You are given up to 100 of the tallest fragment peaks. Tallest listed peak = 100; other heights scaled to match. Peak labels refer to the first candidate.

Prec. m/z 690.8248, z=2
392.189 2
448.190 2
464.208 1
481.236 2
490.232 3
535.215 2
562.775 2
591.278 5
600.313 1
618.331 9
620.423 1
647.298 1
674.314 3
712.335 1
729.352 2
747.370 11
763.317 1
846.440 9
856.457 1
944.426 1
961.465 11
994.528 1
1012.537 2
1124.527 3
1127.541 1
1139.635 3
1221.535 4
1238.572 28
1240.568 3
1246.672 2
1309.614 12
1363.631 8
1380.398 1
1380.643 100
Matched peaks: y4 = 490.232, y5 +K = 618.331, y6 +E = 747.370, y7 +V = 846.440, y8 +D = 961.465, y8^2 = 481.236, y9 +Y = 1124.527, y10^2 +G = 591.278, y11 +G = 1238.572, y12 +A = 1309.614, b6 = 535.215, b8 +VE = 763.317, y5-H2O = 600.313, y6-H2O = 729.352, y11-NH3 = 1221.535, p = 1380.643
Interpretation: AAGGYDVEKNNSR [firm, 99%]
Modifications: none; Mass error: -5.7 ppm; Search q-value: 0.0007; Protein match: Histone H1.5 (H1-5, P16401); Protein's organism: Homo sapiens; Neutral mass: 1379.635 Da; Cleavage: one end was not made by the enzyme; Stretches of unproven order: N10-R13

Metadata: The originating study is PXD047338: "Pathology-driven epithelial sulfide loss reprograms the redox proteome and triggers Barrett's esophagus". Organism of origin: Homo sapiens. Conditions of this sample: material: esophageal biopsy. The proteins were cleaved with trypsin. What were the spectra measured on? timsTOF Pro 2.